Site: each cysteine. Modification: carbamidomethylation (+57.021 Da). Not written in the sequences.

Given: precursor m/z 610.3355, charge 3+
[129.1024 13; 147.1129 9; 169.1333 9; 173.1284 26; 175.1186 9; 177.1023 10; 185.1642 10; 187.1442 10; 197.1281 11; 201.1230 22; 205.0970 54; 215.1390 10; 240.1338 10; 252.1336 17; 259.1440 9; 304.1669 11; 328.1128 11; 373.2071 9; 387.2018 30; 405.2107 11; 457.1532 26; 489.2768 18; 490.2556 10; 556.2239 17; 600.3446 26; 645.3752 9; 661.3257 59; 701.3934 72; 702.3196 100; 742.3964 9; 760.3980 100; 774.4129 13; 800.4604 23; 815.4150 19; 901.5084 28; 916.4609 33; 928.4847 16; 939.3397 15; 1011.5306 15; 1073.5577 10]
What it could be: {"ERIVFDPATVTARPVAS": "highly likely"}
PTMs: none
Molecular formula: C81H133N23O25
Mass error: +0.2 ppm
Explained intensity: 33%
Backbone bonds with an ion: 7 of 16
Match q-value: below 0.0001
Measured neutral mass: 1827.985 Da
Order not shown by the fragments: E1-F5, P7-A8, A12-R13, P14-S17
Peak labels:
[129.1024 13 ?; 147.1129 9 ?; 169.1333 9 ?; 173.1284 26 ?; 175.1186 9 ?; 177.1023 10 ?; 185.1642 10 ?; 187.1442 10 ?; 197.1281 11 ?; 201.1230 22 ?; 205.0970 54 ?; 215.1390 10 ?; 240.1338 10 ?; 252.1336 17 ?; 259.1440 9 ?; 304.1669 11 ?; 328.1128 11 ?; 373.2071 9 y4; 387.2018 30 ?; 405.2107 11 ?; 457.1532 26 ?; 489.2768 18 ?; 490.2556 10 ?; 556.2239 17 ?; 600.3446 26 y6; 645.3752 9 b5; 661.3257 59 ?; 701.3934 72 y7; 702.3196 100 ?; 742.3964 9 ?; 760.3980 100 b6; 774.4129 13 ?; 800.4604 23 y8; 815.4150 19 ?; 901.5084 28 y9; 916.4609 33 ?; 928.4847 16 b8; 939.3397 15 ?; 1011.5306 15 b9-H2O; 1073.5577 10 ?]

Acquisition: Organism(s): Microbacterium sp. Conditions of this sample: strain: HG3. The protein sample was treated with trypsin for digestion. Instrument used: Q Exactive HF.